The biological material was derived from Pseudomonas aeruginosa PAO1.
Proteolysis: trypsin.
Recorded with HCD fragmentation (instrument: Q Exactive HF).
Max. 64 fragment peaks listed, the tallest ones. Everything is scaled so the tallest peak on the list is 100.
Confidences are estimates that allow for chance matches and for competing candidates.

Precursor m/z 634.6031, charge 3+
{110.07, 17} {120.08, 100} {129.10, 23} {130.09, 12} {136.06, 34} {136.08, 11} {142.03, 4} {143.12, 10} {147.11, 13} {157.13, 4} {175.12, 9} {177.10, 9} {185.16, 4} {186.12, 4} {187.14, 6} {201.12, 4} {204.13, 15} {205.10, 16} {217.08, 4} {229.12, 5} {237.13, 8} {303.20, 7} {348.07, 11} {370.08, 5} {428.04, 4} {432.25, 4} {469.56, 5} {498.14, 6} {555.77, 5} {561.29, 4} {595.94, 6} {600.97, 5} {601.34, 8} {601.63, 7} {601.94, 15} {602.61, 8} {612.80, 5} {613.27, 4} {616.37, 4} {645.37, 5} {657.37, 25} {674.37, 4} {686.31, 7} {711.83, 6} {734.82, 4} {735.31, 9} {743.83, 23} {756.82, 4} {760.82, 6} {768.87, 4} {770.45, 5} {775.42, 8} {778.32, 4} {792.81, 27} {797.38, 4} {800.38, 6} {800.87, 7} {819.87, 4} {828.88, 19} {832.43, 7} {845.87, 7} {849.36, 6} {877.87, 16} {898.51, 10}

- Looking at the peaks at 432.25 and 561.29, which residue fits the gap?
  It works out to 129.04, which fits glutamate (E) (residue mass 129.04).

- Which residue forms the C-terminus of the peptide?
  K (lysine).

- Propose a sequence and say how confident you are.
  FGIDM(ox)NT(ph)DHTLEEVGK (confidence 0.98)

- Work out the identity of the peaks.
  y1 = 147.11 | y2 = 204.13 | y3 = 303.20 | y4 = 432.25 | y5 = 561.29 | y6 = 674.37 | y7 = 775.42 | y12++ = 735.31 | y13++ = 792.81 | y14++ = 849.36 | y15++ = 877.87 | b2 = 205.10 | y1-H2O = 129.10 | y1-NH3 = 130.09 | y2-H2O = 186.12 | y10-H3PO4++ = 555.77 | y11-H3PO4++ = 612.80 | y12-H3PO4++ = 686.31 | y13-H3PO4++ = 743.83 | y13-CH4SO++ = 760.82 | y15-H3PO4++ = 828.88 | y15-CH4SO++ = 845.87 | a2 = 177.10 | p-H3PO4+++ = 601.94 | p-CH4SO+++ = 613.27 | int. ID-CO = 201.12 | int. ID = 229.12 | Imm-H = 110.07 | Imm-F = 120.08

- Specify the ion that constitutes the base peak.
  You are looking at Imm-F at m/z 120.08, which corresponds to the immonium ion of phenylalanine.